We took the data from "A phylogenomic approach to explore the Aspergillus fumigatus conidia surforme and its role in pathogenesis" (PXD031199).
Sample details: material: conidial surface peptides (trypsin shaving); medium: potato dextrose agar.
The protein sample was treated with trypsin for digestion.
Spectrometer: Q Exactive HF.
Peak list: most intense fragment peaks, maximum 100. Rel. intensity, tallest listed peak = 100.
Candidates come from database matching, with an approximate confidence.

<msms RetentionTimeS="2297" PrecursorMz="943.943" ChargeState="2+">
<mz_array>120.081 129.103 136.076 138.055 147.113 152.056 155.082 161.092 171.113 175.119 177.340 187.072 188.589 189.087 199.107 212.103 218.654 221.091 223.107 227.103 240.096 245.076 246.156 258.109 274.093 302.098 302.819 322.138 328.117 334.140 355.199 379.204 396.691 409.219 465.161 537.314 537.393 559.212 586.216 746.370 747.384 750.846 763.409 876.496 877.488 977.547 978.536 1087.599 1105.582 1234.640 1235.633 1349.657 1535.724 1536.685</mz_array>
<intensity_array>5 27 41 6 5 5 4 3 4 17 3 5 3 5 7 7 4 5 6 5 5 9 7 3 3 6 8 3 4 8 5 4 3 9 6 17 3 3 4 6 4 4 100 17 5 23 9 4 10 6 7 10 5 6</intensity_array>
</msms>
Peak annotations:
136.076: immonium Y
161.092: a2
175.119: y1
187.072: int GE
189.087: b2
199.107: int PE-CO
221.091: int YG
227.103: int PE
240.096: int EQ-H2O
245.076: int ED
246.156: y2
258.109: int EQ
302.098: int GED
334.140: b3-H2O
355.199: int PEK
409.219: y3
465.161: int YGED
537.314: y4
763.409: y6
876.496: y7
977.547: y8
1234.640: y10
1235.633: y10 M+1
1349.657: y11
1535.724: y13
Putative peptide: TSYGEDEQTIPEKYAR
How sure: very strong
Next best: -
Mods: none
Monoisotopic mass: 1885.8694 Da
Share of listed intensity explained: 67%
Bond coverage: 11 of 15
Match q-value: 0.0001
Residues whose order the peaks leave open: T1-S2, G4-E5, E7-Q8, P11-E12